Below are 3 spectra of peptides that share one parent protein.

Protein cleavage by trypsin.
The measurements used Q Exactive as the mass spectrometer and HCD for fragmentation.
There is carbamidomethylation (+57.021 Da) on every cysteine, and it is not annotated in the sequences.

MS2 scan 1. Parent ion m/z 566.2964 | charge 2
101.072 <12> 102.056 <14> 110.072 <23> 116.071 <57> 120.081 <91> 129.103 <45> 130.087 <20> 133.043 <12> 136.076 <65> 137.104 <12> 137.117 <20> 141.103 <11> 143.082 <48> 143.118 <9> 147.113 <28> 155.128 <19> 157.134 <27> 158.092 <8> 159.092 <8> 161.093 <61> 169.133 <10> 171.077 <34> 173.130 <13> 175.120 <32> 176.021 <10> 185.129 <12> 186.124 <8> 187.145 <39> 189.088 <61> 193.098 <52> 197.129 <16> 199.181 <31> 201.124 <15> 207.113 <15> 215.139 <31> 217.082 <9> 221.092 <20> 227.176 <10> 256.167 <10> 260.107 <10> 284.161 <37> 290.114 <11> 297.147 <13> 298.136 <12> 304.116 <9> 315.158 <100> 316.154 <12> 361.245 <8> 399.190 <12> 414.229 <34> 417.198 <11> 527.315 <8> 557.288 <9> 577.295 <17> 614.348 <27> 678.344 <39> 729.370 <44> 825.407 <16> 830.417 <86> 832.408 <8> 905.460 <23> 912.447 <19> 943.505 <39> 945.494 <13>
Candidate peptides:
  STLTDSLVCK(+8) | 0.99
Ions assigned:
- 133.04: imm. C(cam)
- 137.12: y1-H2O
- 155.13: y1
- 161.09: a2
- 171.08: b2-H2O
- 189.09: b2
- 284.16: b3-H2O
- 297.15: y2-H2O
- 298.14: y2-NH3
- 304.12: TDS internal
- 315.16: y2
- 316.15: DSL internal
- 414.23: y3
- 417.20: LTDS internal
- 527.32: y4
- 557.29: p-H2O++
- 614.35: y5
- 729.37: y6
- 830.42: y7
- 943.51: y8

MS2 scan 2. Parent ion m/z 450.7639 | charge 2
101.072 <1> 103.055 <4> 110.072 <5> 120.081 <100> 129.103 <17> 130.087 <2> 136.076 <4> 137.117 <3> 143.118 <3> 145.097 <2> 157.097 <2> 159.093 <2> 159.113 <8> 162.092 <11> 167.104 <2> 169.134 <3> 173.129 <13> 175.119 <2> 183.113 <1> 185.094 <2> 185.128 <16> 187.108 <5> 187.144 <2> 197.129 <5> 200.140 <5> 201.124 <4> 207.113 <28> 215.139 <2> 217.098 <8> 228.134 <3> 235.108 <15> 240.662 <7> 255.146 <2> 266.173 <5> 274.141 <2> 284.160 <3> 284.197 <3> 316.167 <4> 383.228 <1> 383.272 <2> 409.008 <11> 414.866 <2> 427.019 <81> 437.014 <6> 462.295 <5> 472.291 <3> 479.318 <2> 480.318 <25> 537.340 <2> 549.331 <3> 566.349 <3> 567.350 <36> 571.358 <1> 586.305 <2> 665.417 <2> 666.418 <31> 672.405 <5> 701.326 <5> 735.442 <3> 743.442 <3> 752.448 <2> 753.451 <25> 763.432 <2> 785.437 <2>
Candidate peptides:
  FSVSPVVR(+10) | 0.99
Ions assigned:
- 120.08: imm. F
- 157.10: SP-CO internal
- 159.11: SV-CO internal
- 169.13: PV-CO internal
- 185.09: SP internal
- 185.13: y1
- 187.11: SV internal
- 197.13: PV internal
- 207.11: a2
- 217.10: b2-H2O
- 235.11: b2
- 240.66: y4++
- 274.14: SVS internal
- 284.16: VSP internal
- 284.20: y2
- 316.17: b3-H2O
- 383.23: VSPV internal
- 480.32: y4
- 567.35: y5
- 666.42: y6
- 735.44: y7-H2O
- 753.45: y7

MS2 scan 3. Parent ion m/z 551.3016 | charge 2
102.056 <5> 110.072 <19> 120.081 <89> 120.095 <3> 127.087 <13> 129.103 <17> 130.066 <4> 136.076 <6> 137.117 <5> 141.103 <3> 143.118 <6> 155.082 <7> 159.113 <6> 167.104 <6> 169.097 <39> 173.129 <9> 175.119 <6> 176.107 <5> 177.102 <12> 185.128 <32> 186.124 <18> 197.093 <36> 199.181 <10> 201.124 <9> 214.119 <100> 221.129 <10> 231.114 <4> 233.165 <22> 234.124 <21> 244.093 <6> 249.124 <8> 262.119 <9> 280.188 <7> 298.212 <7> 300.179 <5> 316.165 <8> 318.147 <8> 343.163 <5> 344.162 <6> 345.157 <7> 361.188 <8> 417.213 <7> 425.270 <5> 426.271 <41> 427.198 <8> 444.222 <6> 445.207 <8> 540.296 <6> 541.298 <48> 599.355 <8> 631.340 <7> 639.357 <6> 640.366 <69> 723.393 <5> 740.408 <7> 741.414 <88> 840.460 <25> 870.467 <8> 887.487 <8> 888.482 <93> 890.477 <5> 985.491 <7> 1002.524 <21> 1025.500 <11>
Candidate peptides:
  VNFTVDQIR(+10) | 0.99
Ions assigned:
- 120.08: imm. F
- 173.13: TV-CO internal
- 185.13: y1
- 186.12: a2
- 197.09: b2-NH3
- 201.12: TV internal
- 214.12: b2
- 221.13: FT-CO internal
- 231.11: FT-H2O internal
- 234.12: NF-CO internal
- 244.09: DQ internal
- 249.12: FT internal
- 262.12: NF internal
- 298.21: y2
- 343.16: VDQ internal
- 344.16: b3-NH3
- 361.19: b3
- 426.27: y3
- 444.22: b4-H2O
- 445.21: b4-NH3
- 541.30: y4
- 640.37: y5
- 741.41: y6
- 870.47: y7-H2O
- 888.48: y7
- 985.49: y8-NH3
- 1002.52: y8

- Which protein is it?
  Elongation factor 2 (EEF2, P13639, Homo sapiens).

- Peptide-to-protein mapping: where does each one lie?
  VNFTVDQIR (2-10), STLTDSLVCK (33-42), FSVSPVVR (499-506).

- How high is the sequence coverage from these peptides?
  Coverage by residue: 27 of 858 (3%).